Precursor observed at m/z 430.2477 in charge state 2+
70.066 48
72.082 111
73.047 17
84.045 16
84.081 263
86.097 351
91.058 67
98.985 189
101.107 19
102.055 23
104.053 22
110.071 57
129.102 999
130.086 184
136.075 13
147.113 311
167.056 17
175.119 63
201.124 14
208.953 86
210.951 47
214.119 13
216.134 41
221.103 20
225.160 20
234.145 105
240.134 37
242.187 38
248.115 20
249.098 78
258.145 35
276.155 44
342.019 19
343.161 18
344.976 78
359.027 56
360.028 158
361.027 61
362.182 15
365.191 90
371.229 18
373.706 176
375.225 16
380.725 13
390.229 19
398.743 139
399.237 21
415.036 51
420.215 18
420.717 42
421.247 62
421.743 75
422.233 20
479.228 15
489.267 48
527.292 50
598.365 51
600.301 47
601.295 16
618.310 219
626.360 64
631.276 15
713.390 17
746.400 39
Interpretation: LKENVEK (high, 90%)
Calculated monoisotopic mass: 858.4811 Da
Matched intensity: 62%
Bond coverage: 6 of 6
Precursor neutral mass: 858.481 Da
Order taken from the database: none
Peak labels: 147.113 y1, 276.155 y2, 375.225 y3, 489.267 y4, 618.310 y5, 746.400 y6, 373.706 y6²⁺, 242.187 b2, 371.229 b3, 713.390 b6, 129.102 y1-H2O, 130.086 y1-NH3, 258.145 y2-H2O, 600.301 y5-H2O, 365.191 y6-NH3²⁺, 225.160 b2-NH3, 421.247 prec-H2O²⁺, 343.161 int(ENV), 72.082 imm. V, 84.045 imm. E-H2O, 84.081 imm. K-NH3, 86.097 imm. L/I, 101.107 imm. K, 102.055 imm. E

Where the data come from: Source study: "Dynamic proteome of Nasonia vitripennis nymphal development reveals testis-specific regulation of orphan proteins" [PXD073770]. Sample organism: Nasonia vitripennis. Protein cleavage by trypsin. Analysis was carried out on Q Exactive HF.